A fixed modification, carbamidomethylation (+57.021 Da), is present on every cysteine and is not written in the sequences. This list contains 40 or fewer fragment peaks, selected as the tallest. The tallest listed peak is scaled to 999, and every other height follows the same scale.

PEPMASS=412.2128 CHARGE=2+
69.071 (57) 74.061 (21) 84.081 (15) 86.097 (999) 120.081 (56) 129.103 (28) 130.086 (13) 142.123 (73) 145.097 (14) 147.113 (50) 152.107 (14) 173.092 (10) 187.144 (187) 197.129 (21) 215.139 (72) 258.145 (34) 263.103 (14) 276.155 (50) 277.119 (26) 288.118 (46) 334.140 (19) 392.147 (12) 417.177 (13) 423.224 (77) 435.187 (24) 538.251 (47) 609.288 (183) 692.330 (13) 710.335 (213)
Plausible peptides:
* ITADFEK: 99%
PTMs: none
Formula: C37H58N8O13
Precursor error: -1.6 ppm
Share of listed intensity explained: 93%
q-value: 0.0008
Order not shown by the fragments: none
Fragment annotation: 86.097 = imm. L/I, 710.335 = y6, 187.144 = a2, 609.288 = y5, 423.224 = y3, 215.139 = b2, 120.081 = imm. F, 147.113 = y1, 276.155 = y2, 538.251 = y4, 288.118 = internal TAD, 258.145 = y2-H2O, 129.103 = y1-H2O, 277.119 = internal FE, 435.187 = internal TADF, 197.129 = b2-H2O, 74.061 = imm. T, 334.140 = internal ADF, 84.081 = imm. K-NH3, 263.103 = internal DF, 145.097 = internal TA-CO, 692.330 = y6-H2O, 130.086 = y1-NH3, 392.147 = internal DFE, 173.092 = internal TA

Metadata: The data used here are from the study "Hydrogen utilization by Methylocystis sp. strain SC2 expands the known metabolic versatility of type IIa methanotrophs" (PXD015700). Organism: Methylocystis hydrogenophila. Experimental condition: strain: SC2; material: cells. The enzyme used for digestion was trypsin. The spectra were recorded on Q Exactive.